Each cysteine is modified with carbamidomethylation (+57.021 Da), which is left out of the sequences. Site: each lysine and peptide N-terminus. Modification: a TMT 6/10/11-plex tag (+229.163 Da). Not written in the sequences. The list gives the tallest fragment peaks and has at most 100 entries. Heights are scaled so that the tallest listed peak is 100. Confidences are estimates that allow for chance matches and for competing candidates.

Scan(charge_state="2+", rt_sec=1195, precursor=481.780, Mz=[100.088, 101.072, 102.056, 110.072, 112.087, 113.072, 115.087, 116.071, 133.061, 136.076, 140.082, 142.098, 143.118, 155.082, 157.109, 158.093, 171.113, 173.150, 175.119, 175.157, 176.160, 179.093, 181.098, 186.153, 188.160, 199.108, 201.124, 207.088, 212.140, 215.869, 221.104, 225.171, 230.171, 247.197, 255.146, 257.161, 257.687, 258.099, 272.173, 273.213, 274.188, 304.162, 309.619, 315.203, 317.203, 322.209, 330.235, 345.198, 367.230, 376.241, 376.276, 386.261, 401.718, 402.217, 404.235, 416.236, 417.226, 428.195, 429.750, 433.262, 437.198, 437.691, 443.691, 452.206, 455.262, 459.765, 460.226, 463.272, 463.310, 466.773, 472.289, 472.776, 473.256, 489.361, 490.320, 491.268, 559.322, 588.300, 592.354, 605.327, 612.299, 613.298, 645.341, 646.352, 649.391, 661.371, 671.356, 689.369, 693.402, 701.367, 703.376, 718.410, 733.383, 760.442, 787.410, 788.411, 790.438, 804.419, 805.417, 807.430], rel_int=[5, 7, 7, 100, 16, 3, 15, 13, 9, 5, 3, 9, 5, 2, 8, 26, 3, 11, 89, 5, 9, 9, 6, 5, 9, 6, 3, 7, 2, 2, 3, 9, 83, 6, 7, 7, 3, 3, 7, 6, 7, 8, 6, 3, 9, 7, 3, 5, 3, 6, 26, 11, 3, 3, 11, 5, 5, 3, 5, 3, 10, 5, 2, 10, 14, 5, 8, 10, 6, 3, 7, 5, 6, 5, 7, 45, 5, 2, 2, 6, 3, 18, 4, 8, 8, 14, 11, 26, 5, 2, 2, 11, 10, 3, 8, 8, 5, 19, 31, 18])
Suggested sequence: SSSPTVR
Probability correct: 95%
Mods: only the fixed ones
Bond coverage: 5 of 6
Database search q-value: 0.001
Measured neutral mass: 961.545 Da
Stretches of unproven order: P4-T5
Explained peaks:
m/z 112.09: Imm-R-NH3
m/z 157.11: y1-H2O
m/z 158.09: y1-NH3
m/z 175.12: y1
m/z 230.17: whole tag
m/z 257.16: y2-NH3
m/z 274.19: y2
m/z 317.20: b1
m/z 376.24: a2
m/z 404.24: b2
m/z 455.26: y4-NH3
m/z 463.27: a3
m/z 472.29: y4
m/z 472.78: parent-H2O^2
m/z 491.27: b3
m/z 559.32: y5
m/z 646.35: y6
m/z 661.37: a5
m/z 671.36: b5-H2O
m/z 689.37: b5

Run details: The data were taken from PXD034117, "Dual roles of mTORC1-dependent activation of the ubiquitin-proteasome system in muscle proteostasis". The sample material stems from Mus musculus. Sample conditions: material: skeletal muscle. The protein sample was treated with trypsin for digestion. The mass spectrometer used for acquisition was Q Exactive HF.